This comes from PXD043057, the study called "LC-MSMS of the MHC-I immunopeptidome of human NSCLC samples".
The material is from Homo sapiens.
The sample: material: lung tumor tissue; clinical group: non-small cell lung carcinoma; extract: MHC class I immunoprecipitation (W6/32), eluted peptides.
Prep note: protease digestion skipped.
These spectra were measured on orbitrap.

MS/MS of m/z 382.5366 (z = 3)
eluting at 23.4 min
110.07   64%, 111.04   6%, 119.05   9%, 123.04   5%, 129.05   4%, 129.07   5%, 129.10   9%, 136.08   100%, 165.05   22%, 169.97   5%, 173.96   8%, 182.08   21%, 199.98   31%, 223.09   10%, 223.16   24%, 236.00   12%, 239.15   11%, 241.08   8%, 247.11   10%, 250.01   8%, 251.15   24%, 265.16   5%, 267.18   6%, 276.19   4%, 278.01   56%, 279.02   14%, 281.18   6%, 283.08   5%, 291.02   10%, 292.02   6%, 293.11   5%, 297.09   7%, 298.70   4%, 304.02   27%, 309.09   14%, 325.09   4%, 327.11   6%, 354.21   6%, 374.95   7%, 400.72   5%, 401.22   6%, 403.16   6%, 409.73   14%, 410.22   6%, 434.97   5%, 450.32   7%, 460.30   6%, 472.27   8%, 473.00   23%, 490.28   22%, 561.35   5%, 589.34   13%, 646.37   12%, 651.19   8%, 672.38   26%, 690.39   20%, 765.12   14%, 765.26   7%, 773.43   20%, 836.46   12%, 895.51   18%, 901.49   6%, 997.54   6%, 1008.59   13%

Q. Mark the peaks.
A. {"y1 +Y": 182.08, "b2 +HI": 251.15, "b6²⁺": 354.21, "b7 +E": 836.46, "y2-NH3": 293.11, "b4-H2O": 460.30, "b5-H2O": 561.35, "b5-H2O²⁺": 281.18, "b6-NH3": 690.39, "b7-H2O²⁺": 409.73, "b7-NH3²⁺": 410.22, "a2": 223.16, "Imm-H": 110.07, "Imm-Y": 136.08}

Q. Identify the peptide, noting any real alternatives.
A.
1) HIKVTQEQY	99%

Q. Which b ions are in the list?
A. b2, b6 and b7.